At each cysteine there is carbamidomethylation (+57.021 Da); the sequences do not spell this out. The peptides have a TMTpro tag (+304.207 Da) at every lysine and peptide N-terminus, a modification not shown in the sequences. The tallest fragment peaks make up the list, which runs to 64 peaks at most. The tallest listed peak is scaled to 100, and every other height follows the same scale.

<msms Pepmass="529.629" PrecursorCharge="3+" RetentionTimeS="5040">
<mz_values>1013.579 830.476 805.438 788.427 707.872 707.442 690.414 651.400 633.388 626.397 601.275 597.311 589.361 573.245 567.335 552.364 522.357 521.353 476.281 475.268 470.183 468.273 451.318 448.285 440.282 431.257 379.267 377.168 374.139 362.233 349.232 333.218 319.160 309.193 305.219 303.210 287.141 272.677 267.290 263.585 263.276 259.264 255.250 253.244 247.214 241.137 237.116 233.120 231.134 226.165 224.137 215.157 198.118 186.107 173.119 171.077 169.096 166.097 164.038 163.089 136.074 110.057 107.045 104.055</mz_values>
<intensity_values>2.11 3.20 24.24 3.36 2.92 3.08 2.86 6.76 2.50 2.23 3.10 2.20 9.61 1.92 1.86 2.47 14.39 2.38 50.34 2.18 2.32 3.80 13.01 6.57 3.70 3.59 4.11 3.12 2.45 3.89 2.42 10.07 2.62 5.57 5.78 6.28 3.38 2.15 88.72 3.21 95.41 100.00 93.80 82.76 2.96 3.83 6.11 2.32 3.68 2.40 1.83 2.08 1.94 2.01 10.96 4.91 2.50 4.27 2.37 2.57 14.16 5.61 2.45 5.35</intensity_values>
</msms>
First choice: GNLTDMEAK
Estimated confidence: confident
PTMs: only the fixed ones
Explained intensity: 18%
Observed mass: 1585.865 Da
Order not fixed by the main ion series: none
Assigned peaks:
Imm-M	104.055
y1++	226.165
b1+	362.233
a2+	448.285
y1+	451.318
b2+	476.281
y2+	522.357
b3+	589.361
y3-H2O+	633.388
y3+	651.400
b4+	690.414
b5+	805.438

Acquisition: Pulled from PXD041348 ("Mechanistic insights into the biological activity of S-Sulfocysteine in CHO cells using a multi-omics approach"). The sample material stems from Cricetulus griseus. Experimental condition: run type: fraction series; strain: CHO-K1 GS; material: cells; extract: tryptic peptides, high pH reversed-phase fraction; fraction: fraction 2. The digest was prepared with trypsin. Instrument for these spectra: timsTOF Pro.